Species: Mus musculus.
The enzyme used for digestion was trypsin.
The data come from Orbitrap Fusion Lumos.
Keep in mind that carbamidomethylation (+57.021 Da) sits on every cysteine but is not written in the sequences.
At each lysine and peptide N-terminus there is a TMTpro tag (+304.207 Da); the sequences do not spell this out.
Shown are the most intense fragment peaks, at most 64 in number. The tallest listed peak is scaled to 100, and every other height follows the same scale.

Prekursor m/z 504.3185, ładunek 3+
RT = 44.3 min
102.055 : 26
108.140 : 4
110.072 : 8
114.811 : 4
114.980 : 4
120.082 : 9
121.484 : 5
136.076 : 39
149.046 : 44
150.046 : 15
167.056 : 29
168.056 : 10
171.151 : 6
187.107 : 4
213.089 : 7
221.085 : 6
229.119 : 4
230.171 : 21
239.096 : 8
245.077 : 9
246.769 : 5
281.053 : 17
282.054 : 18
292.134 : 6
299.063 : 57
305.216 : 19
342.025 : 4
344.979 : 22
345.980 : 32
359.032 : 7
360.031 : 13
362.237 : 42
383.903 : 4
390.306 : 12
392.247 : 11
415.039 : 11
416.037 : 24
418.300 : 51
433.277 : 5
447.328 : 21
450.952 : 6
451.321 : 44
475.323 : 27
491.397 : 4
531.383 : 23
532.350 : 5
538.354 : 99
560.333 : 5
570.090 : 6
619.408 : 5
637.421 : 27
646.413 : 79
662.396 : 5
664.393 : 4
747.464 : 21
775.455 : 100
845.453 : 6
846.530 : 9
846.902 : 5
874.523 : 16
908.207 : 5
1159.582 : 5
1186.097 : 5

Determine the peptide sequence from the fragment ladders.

Neutral precursor mass: 1509.934 Da, from m/z 504.3185 at charge 3+.

y-ion ladder, read starting at the C-terminus, from H2O plus a proton (19.018):
y1 451.321: +432.303 = K(+304.21)
y2 538.354: +87.033 = S
y3 637.421: +99.067 = V
Last y ion to MH+: 873.52 = an unassigned stretch

b ladder, starting at 1.007 for a proton, read from the N-terminus:
b1 418.300: +417.293 = L/I with the terminal +304.21
b2 531.383: +113.083 = L/I
b3 646.413: +115.030 = D
b4 775.455: +129.042 = E
b5 874.523: +99.068 = V
Interval from the last b ion to the full peptide (MH+ less H2O): 618.41 = an unassigned stretch

The sequence assigned to this spectrum is IIDEVVSK, and its computed mass is 1509.926 Da. Telling L from I takes more than these masses.

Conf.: near certain, 99%
Peaks accounted for: 451.321 is y1, 538.354 is y2, 637.421 is y3, 418.300 is b1, 531.383 is b2, 646.413 is b3, 775.455 is b4, 874.523 is b5, 619.408 is y3-H2O, 390.306 is a1, 747.464 is a4, 846.530 is a5, 102.055 is immonium E, 305.216 is cleaved tag